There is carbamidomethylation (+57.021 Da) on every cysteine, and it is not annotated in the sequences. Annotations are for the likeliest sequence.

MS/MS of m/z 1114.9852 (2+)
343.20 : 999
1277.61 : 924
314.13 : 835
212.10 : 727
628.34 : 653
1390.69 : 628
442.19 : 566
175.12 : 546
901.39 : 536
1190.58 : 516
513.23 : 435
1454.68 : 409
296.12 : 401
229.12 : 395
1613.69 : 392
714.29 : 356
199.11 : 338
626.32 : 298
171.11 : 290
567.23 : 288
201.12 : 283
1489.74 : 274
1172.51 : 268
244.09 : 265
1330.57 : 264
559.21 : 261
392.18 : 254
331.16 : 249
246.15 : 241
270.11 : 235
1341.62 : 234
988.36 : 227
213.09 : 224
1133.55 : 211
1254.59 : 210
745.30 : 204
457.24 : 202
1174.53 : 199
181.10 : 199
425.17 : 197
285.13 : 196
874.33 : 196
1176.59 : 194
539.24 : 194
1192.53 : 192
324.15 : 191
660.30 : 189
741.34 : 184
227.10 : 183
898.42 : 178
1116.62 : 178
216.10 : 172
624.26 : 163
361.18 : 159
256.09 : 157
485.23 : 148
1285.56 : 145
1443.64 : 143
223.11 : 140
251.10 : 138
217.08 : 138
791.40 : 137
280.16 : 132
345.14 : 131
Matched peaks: 246.15 y2 +NI, 343.20 y3 +P, 457.24 y4 +N, 901.39 y7 +HFC, 1330.57 y10 +DQW, 1443.64 y11 +I, 229.12 y2-NH3, 256.09 b3-H2O
Call: GSEPTDQAIDQWHFCNPNI, 90%
Modified residues: only the fixed ones
Formula: C96H137N27O33S
Calculated monoisotopic mass: 2227.9593 Da
Intensity explained: 15%
Backbone bonds with an ion: 6 of 18
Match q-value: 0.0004
Protein match: Inorganic pyrophosphatase (A0A3Q0KVG2)
Neutral mass: 2227.956 Da

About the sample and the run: This one is from Schistosoma mansoni. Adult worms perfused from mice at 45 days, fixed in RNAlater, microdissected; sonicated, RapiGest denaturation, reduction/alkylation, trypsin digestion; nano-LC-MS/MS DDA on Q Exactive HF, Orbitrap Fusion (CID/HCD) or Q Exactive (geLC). Conditions of this sample: material: male posterior third (back end); time: adult, 45 days after mouse infection; sex: male. Enzyme: trypsin.